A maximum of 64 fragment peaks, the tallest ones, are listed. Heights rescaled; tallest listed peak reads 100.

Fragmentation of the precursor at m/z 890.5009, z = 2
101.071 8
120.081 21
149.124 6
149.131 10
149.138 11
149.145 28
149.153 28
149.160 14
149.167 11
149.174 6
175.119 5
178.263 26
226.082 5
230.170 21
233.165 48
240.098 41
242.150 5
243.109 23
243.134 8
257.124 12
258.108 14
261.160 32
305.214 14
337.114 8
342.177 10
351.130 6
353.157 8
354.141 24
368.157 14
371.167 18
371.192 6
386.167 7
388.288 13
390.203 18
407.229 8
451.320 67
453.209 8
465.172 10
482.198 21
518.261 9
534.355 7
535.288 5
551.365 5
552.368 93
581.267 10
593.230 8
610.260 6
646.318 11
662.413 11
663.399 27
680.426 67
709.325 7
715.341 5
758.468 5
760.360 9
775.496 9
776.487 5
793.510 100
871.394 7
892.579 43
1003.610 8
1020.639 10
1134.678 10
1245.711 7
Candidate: FLEQQNQVLQTK[TMTpro]
Certainty: 99%
Other candidates: -
Precursor error: +1.2 ppm | Bond coverage: 10 of 11 | Precursor neutral mass: 1778.987 Da | Stretches of unproven order: F1-L2
Interpreted peaks: 451.320 (y1), 552.368 (y2), 680.426 (y3), 793.510 (y4), 892.579 (y5), 1020.639 (y6), 1134.678 (y7), 261.160 (b2), 390.203 (b3), 518.261 (b4), 646.318 (b5), 760.360 (b6), 534.355 (y2-H2O), 662.413 (y3-H2O), 663.399 (y3-NH3), 775.496 (y4-H2O), 776.487 (y4-NH3), 1003.610 (y6-NH3), 1245.711 (y8-NH3), 871.394 (b7-NH3), 233.165 (a2), 240.098 (int(EQ-H2O)), 242.150 (int(LQ)), 243.109 (int(QN)), 243.134 (int(LE)), 257.124 (int(QQ)), 258.108 (int(EQ)), 342.177 (int(NQV)), 368.157 (int(EQQ-H2O)), 371.167 (int(QQN)), 371.192 (int(LEQ)), 386.167 (int(EQQ)), 101.071 (imm Q), 120.081 (imm F), 305.214 (intact tag)

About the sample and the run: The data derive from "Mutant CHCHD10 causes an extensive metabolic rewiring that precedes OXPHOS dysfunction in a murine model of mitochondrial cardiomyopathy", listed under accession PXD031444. Organism: Mus musculus. Conditions of this sample: material: heart. Protease: trypsin. The measurements used Orbitrap Fusion Lumos as the mass spectrometer and HCD for fragmentation.